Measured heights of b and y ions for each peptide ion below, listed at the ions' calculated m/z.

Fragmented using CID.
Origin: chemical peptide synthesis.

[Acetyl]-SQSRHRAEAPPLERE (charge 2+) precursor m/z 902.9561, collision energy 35
-----
304.1616; 3 y2
501.2416; 2 b4
643.3409; 1 y5
730.8895; 1 y12²⁺
740.3937; 6 y6
751.3790; 22 b13²⁺
774.4055; 15 y13²⁺
794.4016; 3 b6
811.4308; 14 y7
829.4295; 100 b14²⁺
838.4348; 87 y14²⁺
865.4387; 5 b7
940.4734; 2 y8
994.4813; 8 b8
1011.5106; 3 y9
1065.5184; 3 b9
1167.6117; 1 y10
1304.6705; 2 y11
1501.7506; 5 b13
-----

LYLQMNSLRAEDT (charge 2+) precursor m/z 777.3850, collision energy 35
-----
235.0925; 2 y2
277.1547; 7 b2
364.1351; 1 y3
390.2387; 4 b3
435.1722; 4 y4
518.2973; 4 b4
518.7401; 4 y9²⁺
560.3026; 4 b9²⁺
582.7693; 8 y10²⁺
591.2733; 19 y5
595.8212; 11 b10²⁺
639.3113; 25 y11²⁺
649.3378; 7 b5
660.3425; 49 b11²⁺
704.3574; 12 y6
717.8559; 100 b12²⁺
720.8430; 7 y12²⁺
763.3807; 8 b6
791.3893; 7 y7
850.4128; 4 b7
905.4323; 13 y8
963.4968; 7 b8
1036.4728; 16 y9
1119.5979; 23 b9
1164.5314; 13 y10
1190.6350; 7 b10
1277.6155; 5 y11
1319.6776; 11 b11
-----

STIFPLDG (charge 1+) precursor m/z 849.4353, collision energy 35
-----
302.1711; 2 b3
304.1503; 2 y3
401.2031; 100 y4
449.2395; 8 b4
546.2922; 13 b5
548.2715; 37 y5
659.3763; 16 b6
661.3555; 6 y6
774.4033; 30 b7
-----

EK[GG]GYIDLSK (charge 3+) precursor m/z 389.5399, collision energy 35
-----
147.1128; 3 y1
174.1181; 1 y3²⁺
186.5975; 1 b2²⁺
215.1082; 1 b3²⁺
231.6316; 12 y4²⁺
234.1448; 9 y2
288.1736; 32 y5²⁺
296.6399; 4 b4²⁺
347.2289; 20 y3
353.1819; 9 b5²⁺
369.7053; 20 y6²⁺
372.1878; 8 b2
398.2160; 5 y7²⁺
410.6954; 18 b6²⁺
429.2092; 1 b3
462.2558; 100 y4
467.2375; 4 b7²⁺
575.3399; 42 y5
592.2725; 5 b4
705.3566; 2 b5
-----